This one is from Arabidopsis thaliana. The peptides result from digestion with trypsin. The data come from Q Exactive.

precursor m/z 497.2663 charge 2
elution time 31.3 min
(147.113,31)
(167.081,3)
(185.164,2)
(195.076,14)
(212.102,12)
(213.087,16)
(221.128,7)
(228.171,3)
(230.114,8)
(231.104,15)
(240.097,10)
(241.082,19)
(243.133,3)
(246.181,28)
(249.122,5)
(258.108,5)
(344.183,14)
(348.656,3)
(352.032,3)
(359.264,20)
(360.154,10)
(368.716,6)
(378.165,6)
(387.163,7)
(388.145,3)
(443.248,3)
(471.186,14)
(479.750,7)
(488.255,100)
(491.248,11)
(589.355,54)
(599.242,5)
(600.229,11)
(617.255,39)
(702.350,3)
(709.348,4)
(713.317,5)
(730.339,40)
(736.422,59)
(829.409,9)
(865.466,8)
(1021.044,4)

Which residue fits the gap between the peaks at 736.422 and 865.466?
The difference is 129.044, which corresponds to glutamate (E), residue mass 129.043.

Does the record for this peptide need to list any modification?
Negative.

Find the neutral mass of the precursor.
A neutral mass of 992.518 Da follows from (m/z − 1.00728) × 2.

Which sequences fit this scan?
QEFTELVK
Reliability: almost certain, 99%

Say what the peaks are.
488.255 is p-H2O++, 736.422 is y6, 589.355 is y5, 730.339 is b6-H2O, 617.255 is b5-H2O, 147.113 is y1, 246.181 is y2, 359.264 is y3, 241.082 is b2-NH3, 344.183 is internal-TEL, 491.248 is internal-FTEL, 360.154 is internal-EFT-H2O, 240.097 is b2-H2O, 829.409 is b7-H2O, 865.466 is y7, 230.114 is a2, 221.128 is internal-FT-CO, 387.163 is b3-H2O, 368.716 is y6++, 378.165 is internal-EFT, 258.108 is b2, 249.122 is internal-FT, 443.248 is internal-TELV, 228.171 is y2-H2O, 388.145 is b3-NH3, 243.133 is internal-EL

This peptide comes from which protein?
(thale cress) hypothetical protein (At3g52220, A0A384L4L6), residues 102 to 109.

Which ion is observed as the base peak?
The peak at m/z 488.255 is the ion p-H2O++, which here means the whole peptide after loss of water.

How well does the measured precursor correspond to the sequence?
That is an error of +0.2 ppm, since the calculated m/z is 497.2662.

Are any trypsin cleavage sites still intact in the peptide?
It has none.